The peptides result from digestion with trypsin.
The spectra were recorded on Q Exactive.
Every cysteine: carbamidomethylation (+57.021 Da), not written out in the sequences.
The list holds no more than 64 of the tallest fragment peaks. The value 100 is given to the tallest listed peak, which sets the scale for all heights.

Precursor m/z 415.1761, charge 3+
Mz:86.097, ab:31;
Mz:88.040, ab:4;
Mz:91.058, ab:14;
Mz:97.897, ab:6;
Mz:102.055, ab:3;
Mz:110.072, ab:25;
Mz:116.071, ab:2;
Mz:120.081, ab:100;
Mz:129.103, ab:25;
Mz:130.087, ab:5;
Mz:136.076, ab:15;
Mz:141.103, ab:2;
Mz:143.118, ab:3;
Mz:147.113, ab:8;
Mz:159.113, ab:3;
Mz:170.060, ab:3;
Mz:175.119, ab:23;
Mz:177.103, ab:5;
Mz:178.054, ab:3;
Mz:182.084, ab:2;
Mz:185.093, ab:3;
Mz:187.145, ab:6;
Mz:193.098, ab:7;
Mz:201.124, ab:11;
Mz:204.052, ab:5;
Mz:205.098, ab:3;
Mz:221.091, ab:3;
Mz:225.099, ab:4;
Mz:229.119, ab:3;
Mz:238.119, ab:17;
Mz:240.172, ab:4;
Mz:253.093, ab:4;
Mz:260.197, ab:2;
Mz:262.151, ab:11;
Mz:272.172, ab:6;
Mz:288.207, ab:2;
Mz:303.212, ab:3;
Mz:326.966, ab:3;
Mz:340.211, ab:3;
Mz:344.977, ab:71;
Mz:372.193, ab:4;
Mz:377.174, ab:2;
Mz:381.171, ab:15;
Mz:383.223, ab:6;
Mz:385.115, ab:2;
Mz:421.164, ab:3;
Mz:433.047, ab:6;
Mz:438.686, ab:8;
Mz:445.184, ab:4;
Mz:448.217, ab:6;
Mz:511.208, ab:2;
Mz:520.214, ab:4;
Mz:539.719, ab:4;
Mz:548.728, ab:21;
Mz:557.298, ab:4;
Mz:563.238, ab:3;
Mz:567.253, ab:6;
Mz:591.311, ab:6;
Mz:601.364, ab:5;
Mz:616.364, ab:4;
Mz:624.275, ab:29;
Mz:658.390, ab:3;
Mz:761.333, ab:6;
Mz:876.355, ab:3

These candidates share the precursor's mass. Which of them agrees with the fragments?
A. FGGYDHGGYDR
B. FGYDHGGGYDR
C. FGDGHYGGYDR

FGYDHGGGYDR, labeled B. Number of matched b and y ions: 5 for A, 10 for B and 5 for C.

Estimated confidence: 99%
Annotated peaks: 88.040: imm. D, 110.072: imm. H, 120.081: imm. F, 136.076: imm. Y, 175.119: y1, 177.103: a2, 193.098: internal GY-CO, 205.098: b2, 221.091: internal GY, 225.099: internal DH-CO, 253.093: internal DH, 381.171: y7²⁺, 438.686: y8²⁺, 511.208: y9-H2O²⁺, 520.214: y9²⁺, 539.719: y10-H2O²⁺, 548.728: y10²⁺, 567.253: y5, 624.275: y6, 761.333: y7, 876.355: y8